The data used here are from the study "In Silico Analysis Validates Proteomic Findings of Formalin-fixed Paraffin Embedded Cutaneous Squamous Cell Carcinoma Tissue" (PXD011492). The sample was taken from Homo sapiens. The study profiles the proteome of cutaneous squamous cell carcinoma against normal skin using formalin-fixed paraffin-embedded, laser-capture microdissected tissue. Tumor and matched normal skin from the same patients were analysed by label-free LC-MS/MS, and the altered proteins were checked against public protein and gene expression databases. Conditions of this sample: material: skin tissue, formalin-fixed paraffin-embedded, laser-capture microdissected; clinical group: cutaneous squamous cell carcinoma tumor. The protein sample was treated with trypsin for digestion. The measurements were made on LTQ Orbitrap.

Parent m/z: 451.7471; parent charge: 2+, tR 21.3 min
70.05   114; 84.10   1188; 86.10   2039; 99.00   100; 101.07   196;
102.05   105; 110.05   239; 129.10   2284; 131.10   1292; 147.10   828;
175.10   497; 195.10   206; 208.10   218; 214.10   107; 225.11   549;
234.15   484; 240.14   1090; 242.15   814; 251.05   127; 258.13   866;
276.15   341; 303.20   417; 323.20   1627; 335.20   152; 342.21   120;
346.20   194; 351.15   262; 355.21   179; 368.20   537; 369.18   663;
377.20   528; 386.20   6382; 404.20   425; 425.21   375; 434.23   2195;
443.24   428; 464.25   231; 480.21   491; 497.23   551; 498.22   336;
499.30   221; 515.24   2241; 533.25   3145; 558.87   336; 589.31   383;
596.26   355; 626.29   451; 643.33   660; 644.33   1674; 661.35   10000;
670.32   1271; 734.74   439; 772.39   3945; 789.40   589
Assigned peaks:
101.07	Q immonium
129.10	y1-H2O
242.15	b2
276.15	y2
386.20	y3-H2O
515.24	y4-H2O
533.25	y4
643.33	y5-H2O
661.35	y5
789.40	y6
Suggested sequence: LQKEQEK
Match confidence: 0.90
Modified residues: none; Calculated monoisotopic mass: 901.4869 Da; Matched intensity: 48%; Cleavages seen: 4 of 6; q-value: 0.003